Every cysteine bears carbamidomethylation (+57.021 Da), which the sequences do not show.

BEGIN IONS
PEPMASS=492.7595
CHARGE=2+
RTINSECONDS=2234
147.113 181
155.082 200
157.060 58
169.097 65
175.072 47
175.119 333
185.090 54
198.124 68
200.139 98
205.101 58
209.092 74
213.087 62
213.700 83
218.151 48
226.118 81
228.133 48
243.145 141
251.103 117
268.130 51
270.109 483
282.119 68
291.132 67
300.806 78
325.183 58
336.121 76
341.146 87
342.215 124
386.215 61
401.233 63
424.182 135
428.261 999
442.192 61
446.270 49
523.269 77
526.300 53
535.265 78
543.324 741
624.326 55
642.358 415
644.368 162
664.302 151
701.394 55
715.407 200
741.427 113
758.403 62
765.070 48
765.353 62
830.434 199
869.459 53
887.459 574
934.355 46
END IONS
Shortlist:
1. PGDATPGTIR	high
Mods: none; Elemental formula: C41H69N13O15; Calculated monoisotopic mass: 983.5036 Da; Explained intensity: 58%; Bonds covered: 7 of 9; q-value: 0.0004; Observed mass: 983.504 Da
Labelled peaks: 155.082 = b_2; 175.119 = y_1; 270.109 = b_3; 341.146 = b_4; 424.182 = b_5-H2O; 428.261 = y_4-H2O; 442.192 = b_5; 446.270 = y_4; 526.300 = y_5-NH3; 543.324 = y_5; 644.368 = y_6; 715.407 = y_7; 830.434 = y_8; 887.459 = y_9

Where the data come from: The sample material stems from Rattus norvegicus. Recorded for this sample: strain: Sprague-Dawley; material: liver; treatment: none (standard diet alone); dose: 0 mg/kg body weight; medium: standard diet; time: 12 weeks. Digestion enzyme: trypsin. Fragment spectra were generated by HCD and measured on Q Exactive.